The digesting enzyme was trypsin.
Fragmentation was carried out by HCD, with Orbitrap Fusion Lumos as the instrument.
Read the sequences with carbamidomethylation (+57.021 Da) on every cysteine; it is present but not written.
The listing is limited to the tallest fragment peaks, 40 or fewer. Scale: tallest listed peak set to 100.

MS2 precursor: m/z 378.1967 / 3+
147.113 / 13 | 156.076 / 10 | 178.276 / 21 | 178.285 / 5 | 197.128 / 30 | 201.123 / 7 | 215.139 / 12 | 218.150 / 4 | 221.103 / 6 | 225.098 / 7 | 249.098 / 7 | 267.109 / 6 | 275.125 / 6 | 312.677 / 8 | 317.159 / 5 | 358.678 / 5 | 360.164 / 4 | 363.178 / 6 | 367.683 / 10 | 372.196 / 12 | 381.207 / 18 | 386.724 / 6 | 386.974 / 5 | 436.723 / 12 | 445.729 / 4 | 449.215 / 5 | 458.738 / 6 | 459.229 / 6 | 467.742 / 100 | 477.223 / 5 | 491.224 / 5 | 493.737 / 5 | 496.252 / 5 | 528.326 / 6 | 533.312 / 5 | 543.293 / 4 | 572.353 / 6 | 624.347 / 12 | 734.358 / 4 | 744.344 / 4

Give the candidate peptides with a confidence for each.
ELEHSRYAK, high

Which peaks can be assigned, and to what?
147.113 = y(1), 201.123 = y(2)-NH3, 215.139 = a(2), 218.150 = y(2), 312.677 = y(5)^2, 367.683 = b(6)-H2O^2, 372.196 = parent-H2O^3, 436.723 = y(7)-H2O^2, 445.729 = y(7)^2, 449.215 = b(7)-H2O^2, 491.224 = b(4)-H2O, 493.737 = b(8)^2, 624.347 = y(5), 734.358 = b(6)-H2O

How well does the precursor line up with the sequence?
Referenced to the computed m/z of 378.1964, the error is +0.9 ppm.

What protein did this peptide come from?
ATPase family AAA domain-containing protein 3A (ATAD3A, Q9NVI7, Homo sapiens), residues 64 to 72; number of other genes with the same peptide: 1.

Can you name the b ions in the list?
b8.

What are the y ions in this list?
y1, y2, y5 and y7.